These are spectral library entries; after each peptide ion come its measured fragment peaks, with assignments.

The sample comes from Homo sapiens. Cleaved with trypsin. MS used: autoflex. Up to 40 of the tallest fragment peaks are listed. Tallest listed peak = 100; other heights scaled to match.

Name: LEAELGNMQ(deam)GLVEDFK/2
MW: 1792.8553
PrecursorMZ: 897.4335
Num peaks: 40
216.1401 27
260.1599 19
354.1743 28
410.2143 24
443.2108 100 b4
444.2200 25
472.2449 21
528.3010 34 a5
538.2463 32 y4
556.2929 63 b5
615.7544 23
637.3190 57 y5
676.8288 22
694.3557 18
700.7976 19
710.3301 34 b7-NH3
727.3524 41 b7
731.3782 21
738.4084 25
740.8678 18 y13²⁺
743.3476 19
745.3485 34
752.6675 20
754.0402 20
777.3700 21
798.3676 18
807.4157 96 y7
808.4289 18
888.9231 19 p-NH3²⁺
889.4260 51
889.9022 18
895.1433 19
936.4727 29 y8
962.5134 20
979.4589 28
985.9574 20
987.4495 22 b9
1238.5691 59 y11
1351.6545 21 y12
1353.6644 18
Probability correct: 0.85
Lower-ranked matches: LEAELGN(deam)MQGLVEDFK	0.10

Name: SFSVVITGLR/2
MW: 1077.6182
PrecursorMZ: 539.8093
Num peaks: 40
207.1091 15 a2
227.0647 3
267.1067 3
272.1583 3 internal ITG
277.1311 3
299.1646 3
304.1253 9 b3-H2O
322.1419 4 b3
345.2250 6 y3
346.2235 4
394.2047 4
398.6847 4
403.1940 4 b4-H2O
429.2440 3 y4-NH3
431.2107 4
441.1645 4
446.2699 9 y4
486.2918 4
502.2588 5 b5-H2O
505.2458 4
530.8121 7 p-H2O²⁺
553.2100 3
559.3523 52 y5
560.3163 4
577.2284 3
601.3044 4
617.2783 3
640.4153 3 y6-H2O
658.4207 94 y6
662.3669 4
679.3504 4
693.3085 3
757.4908 21 y7
765.3754 5
807.3423 4
844.5223 100 y8
860.5179 3
906.4838 3
912.4355 6
965.4782 4
Probability correct: 0.99

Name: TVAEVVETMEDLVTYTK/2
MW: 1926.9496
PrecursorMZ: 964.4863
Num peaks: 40
218.0812 21
373.1382 22
401.1993 40 b4
411.2193 31 y3
472.2695 26 a5
500.2658 37 b5
512.2674 49 y4
562.1922 22
581.3269 35 b6-H2O
598.2637 21
599.3393 98 b6
695.7907 23
728.3774 57 b7
759.3842 31
767.7658 25
801.4310 22
810.3413 21
826.4274 25
835.9206 38
836.6664 28
871.4420 23
937.9836 22
942.4881 95
942.7346 100
945.3423 27
955.4711 24 p-H2O²⁺
968.4971 32 y8
969.4973 45
973.4888 25
974.5003 38
998.4949 20
1003.0190 45
1003.2705 45
1085.3019 22
1093.5712 41
1099.5369 37 y9
1190.6168 21
1200.5577 24 y10
1299.6641 33
1329.6211 62 y11
Probability correct: 0.99